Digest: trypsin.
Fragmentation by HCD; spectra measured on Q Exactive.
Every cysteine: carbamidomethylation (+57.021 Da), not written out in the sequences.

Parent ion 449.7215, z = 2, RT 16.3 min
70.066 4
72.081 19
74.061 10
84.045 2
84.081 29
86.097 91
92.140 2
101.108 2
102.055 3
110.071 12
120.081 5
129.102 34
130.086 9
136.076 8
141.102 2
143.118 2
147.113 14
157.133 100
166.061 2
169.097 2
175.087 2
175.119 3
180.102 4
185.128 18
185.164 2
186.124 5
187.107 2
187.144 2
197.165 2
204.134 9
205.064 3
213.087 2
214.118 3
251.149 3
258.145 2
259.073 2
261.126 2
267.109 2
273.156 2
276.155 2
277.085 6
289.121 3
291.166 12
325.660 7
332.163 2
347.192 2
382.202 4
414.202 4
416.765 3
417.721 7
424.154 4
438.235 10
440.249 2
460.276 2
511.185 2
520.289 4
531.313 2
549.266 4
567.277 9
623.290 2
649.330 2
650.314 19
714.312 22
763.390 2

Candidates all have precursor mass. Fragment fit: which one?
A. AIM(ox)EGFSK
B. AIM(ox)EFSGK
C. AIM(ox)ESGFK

B, i.e. AIM(ox)EFSGK.

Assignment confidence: 0.99
Labelled peaks:
| m/z | ion |
|---|---|
| 84.045 | E-H2O immonium |
| 84.081 | K-NH3 immonium |
| 86.097 | L/I immonium |
| 101.108 | K immonium |
| 102.055 | E immonium |
| 120.081 | F immonium |
| 129.102 | y1-H2O |
| 130.086 | y1-NH3 |
| 147.113 | y1 |
| 157.133 | a2 |
| 185.128 | b2 |
| 186.124 | y2-H2O |
| 187.107 | y2-NH3 |
| 204.134 | y2 |
| 259.073 | M(ox)E-H2O internal |
| 261.126 | IM(ox) internal |
| 273.156 | y3-H2O |
| 277.085 | M(ox)E internal |
| 291.166 | y3 |
| 332.163 | b3 |
| 382.202 | y7-CH4SO++ |
| 414.202 | y7++ |
| 417.721 | parent-CH4SO++ |
| 424.154 | M(ox)EF internal |
| 438.235 | y4 |
| 511.185 | M(ox)EFS internal |
| 549.266 | y5-H2O |
| 567.277 | y5 |
| 650.314 | y6-CH4SO |
| 714.312 | y6 |